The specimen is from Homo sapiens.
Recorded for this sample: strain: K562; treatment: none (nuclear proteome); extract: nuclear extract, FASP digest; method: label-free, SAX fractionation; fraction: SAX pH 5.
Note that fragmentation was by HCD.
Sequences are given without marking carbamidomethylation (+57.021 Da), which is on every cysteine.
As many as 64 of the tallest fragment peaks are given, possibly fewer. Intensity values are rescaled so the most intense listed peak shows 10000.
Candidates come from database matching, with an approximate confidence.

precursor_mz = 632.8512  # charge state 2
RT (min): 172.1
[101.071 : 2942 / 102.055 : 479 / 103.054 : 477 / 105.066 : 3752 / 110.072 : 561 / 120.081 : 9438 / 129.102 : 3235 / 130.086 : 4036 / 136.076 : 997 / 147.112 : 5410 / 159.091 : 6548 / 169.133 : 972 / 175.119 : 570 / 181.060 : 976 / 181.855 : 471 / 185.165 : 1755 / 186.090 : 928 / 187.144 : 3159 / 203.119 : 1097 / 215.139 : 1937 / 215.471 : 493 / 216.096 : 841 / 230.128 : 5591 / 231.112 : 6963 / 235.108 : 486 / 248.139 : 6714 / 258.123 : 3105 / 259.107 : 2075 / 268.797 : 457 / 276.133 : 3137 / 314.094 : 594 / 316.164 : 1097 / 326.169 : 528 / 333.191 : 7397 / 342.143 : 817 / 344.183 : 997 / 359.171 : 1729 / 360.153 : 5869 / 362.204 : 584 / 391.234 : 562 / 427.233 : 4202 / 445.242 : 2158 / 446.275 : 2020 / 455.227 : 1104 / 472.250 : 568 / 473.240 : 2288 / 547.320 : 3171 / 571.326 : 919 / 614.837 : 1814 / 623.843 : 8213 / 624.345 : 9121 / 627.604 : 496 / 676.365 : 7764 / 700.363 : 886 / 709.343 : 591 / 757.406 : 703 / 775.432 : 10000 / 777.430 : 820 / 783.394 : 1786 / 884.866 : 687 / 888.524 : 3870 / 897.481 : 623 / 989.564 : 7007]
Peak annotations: 147.112 (y1), 333.191 (y2), 446.275 (y3), 547.320 (y4), 676.365 (y5), 775.432 (y6), 888.524 (y7), 989.564 (y8), 276.133 (b2), 129.102 (y1-H2O), 130.086 (y1-NH3), 316.164 (y2-NH3), 258.123 (b2-H2O), 259.107 (b2-NH3), 359.171 (b3-H2O), 360.153 (b3-NH3), 472.250 (b4-H2O), 473.240 (b4-NH3), 571.326 (b5-H2O), 700.363 (b6-H2O), 101.071 (a1), 248.139 (a2), 623.843 (precursor-H2O++), 187.144 (TL-CO internal), 215.139 (TL internal), 326.169 (ETL-H2O internal), 344.183 (ETL internal), 362.204 (FTL internal), 102.055 (imm. E), 120.081 (imm. F), 159.091 (imm. W), 624.345 (precursor-H2O++ M+1)
Candidates, best first:
1) QFTLVETLWK (confidence 99%)
PTMs: none
Elemental formula: C61H93N13O16
Theoretical neutral mass: 1263.6863 Da
Matched intensity: 74%
Backbone bonds with an ion: 8 of 9
Protein's organism: Homo sapiens
Residues the ladder does not order: Q1-F2